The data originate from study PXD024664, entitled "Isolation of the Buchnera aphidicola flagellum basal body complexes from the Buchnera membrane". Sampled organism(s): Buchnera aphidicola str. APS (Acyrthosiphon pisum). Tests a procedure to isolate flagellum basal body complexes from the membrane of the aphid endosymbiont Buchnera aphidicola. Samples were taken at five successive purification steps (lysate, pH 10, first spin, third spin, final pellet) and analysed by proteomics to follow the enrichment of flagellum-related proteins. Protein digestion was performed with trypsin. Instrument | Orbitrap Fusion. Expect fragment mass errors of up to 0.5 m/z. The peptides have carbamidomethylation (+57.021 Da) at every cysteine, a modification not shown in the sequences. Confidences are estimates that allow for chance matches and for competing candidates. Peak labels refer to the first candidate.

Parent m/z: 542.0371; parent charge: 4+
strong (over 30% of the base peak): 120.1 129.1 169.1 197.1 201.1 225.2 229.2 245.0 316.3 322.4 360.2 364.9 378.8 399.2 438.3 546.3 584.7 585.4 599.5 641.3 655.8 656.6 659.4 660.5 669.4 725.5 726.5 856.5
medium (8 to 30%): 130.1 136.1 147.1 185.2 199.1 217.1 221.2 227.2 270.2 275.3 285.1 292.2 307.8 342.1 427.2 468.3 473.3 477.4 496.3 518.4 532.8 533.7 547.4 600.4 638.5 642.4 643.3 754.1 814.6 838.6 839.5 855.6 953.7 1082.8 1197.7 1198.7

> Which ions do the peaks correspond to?
147.1  y1 +K
275.3  y2 +K
438.3  y3 +Y
638.5  y5 +SI
725.5  y6 +S
838.6  y7 +I
953.7  y8 +D
477.4  y8²⁺
1082.8  y9 +E
1197.7  y10 +D
599.5  y10²⁺
655.8  y11²⁺ +I
754.1  y13²⁺ +PV
399.2  b3 +FNH
546.3  b4 +F
659.4  b5 +L
378.8  b6²⁺ +P
129.1  y1-H2O
855.6  b7 or b15-H2O²⁺
120.1  immonium F
136.1  immonium Y
547.4  b4 iso1
660.5  b5 iso1
726.5  y6 iso1
839.5  y7 iso1

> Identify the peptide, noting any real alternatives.
FNHFLPVIDEDISSIYKK
Match probability: 99%

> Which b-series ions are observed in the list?
b3, b4, b5 and b6.